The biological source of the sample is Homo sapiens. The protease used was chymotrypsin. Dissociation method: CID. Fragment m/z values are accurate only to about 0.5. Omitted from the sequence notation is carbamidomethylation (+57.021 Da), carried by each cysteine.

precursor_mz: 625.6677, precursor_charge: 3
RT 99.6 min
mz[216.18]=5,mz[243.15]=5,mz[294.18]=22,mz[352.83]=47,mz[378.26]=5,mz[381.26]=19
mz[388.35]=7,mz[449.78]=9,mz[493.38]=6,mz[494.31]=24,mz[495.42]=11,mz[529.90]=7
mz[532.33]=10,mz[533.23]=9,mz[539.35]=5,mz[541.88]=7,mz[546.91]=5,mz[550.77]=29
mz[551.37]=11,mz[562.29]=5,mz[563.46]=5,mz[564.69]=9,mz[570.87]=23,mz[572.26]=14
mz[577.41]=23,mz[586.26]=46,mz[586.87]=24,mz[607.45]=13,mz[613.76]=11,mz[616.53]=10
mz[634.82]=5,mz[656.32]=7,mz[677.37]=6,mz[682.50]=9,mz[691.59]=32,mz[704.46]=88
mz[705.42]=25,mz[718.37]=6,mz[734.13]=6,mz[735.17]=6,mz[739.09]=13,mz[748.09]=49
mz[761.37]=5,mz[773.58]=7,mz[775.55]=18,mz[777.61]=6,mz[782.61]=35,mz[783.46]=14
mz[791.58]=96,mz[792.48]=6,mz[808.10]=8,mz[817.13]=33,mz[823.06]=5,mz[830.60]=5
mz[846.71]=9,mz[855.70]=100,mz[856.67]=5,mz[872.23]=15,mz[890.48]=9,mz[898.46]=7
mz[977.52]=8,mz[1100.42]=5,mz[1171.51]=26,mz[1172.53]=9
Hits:
1) LELRDGVDSDAPILSKF: confident, 99%
Modified residues: none; Molecular formula: C83H135N21O28; Calculated mass: 1873.9785 Da; Precursor error: +1.5 ppm; Explained intensity: 78%; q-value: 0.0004; Source protein: Cubilin (CUBN, O60494)
Ion assignments: 243.15 [b2+], 294.18 [y2+], 352.83 [y6++], 381.26 [y3+], 388.35 [y7++], 449.78 [b8++], 493.38 [b9++], 494.31 [y4+], 541.88 [b10-H2O++], 546.91 [y10++], 550.77 [b10++], 570.87 [b16+++], 577.41 [b11-H2O++], 586.26 [b11++], 607.45 [y5+], 634.82 [b12++], 682.50 [y13++ or b13-H2O++], 691.59 [b13++], 704.46 [y6+], 705.42 [y6+ 13C], 739.09 [b14-H2O++], 748.09 [b14++], 775.55 [y7+], 782.61 [b15-H2O++], 791.58 [b15++], 808.10 [y15-H2O++], 817.13 [y15++], 846.71 [b16-H2O++], 855.70 [b16++], 890.48 [y8+], 898.46 [b8+], 977.52 [y9+], 1100.42 [b10+], 1171.51 [b11+], 1172.53 [b11+ 13C]